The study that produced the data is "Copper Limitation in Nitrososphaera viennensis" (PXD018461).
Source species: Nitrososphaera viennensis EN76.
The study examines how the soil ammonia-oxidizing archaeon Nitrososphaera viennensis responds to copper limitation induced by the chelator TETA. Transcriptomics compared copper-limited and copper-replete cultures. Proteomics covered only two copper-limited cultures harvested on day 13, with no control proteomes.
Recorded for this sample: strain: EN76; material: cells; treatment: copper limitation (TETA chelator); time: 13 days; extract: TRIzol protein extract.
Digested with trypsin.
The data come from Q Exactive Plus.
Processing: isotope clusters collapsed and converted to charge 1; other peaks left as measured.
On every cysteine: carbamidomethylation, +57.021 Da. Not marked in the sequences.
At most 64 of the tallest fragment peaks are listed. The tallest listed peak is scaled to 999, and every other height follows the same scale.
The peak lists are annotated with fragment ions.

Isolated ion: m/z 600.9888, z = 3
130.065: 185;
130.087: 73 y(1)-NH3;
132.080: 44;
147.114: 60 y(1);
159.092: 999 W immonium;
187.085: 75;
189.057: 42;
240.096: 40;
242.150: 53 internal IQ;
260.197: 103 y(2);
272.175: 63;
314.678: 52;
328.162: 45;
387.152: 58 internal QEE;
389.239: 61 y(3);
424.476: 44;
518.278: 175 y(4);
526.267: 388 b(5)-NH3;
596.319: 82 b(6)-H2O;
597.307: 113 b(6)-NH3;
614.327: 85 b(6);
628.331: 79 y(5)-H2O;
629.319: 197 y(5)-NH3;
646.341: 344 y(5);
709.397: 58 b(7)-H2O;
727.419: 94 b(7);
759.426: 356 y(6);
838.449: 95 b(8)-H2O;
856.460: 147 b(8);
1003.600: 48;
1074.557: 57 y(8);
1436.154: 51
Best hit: QPFLGALEWIQEEIK - 99%
Modifications: none
Chemical formula: C85H129N19O24
Share of listed intensity explained: 84%
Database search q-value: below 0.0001
Measured neutral mass: 1799.945 Da
Order taken from the database: Q1-A6